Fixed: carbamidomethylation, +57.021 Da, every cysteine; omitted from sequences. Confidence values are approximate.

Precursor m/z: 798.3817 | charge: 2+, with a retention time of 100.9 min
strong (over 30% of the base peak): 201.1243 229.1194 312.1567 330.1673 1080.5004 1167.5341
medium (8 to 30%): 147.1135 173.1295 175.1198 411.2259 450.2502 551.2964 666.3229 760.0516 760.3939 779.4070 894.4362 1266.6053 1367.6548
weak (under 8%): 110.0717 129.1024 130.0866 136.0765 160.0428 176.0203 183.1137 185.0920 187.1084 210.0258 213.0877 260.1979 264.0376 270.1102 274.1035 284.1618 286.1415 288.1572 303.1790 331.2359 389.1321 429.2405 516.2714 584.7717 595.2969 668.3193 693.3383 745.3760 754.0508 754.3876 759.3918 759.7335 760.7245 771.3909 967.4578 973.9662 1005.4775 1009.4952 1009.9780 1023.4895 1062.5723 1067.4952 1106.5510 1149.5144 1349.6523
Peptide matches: {"DITVSGEDLDTFQR": "99%"}
Chemical formula: C67H106N18O27 | Precursor mass error: +0.9 ppm | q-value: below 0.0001 | Precursor neutral mass: 1594.749 Da
Fragment ions: 1167.5341 (y10) | 201.1243 (a2) | 312.1567 (b3-H2O) | 1080.5004 (y9) | 229.1194 (b2) | 330.1673 (b3) | 551.2964 (y4) | 411.2259 (b4-H2O) | 1266.6053 (y11) | 894.4362 (y7) | 779.4070 (y6) | 666.3229 (y5) | 1367.6548 (y12) | 175.1198 (y1) | 450.2502 (y3) | 288.1572 (int(TVS)) | 303.1790 (y2) | 187.1084 (int(VS)) | 1149.5144 (y10-H2O) | 429.2405 (b4) | 274.1035 (int(SGE)) | 1005.4775 (y8-H2O) | 1349.6523 (y12-H2O) | 389.1321 (int(SGED)) | 516.2714 (b5)

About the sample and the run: The protease here was trypsin. The mass spectrometer used for acquisition was Q Exactive.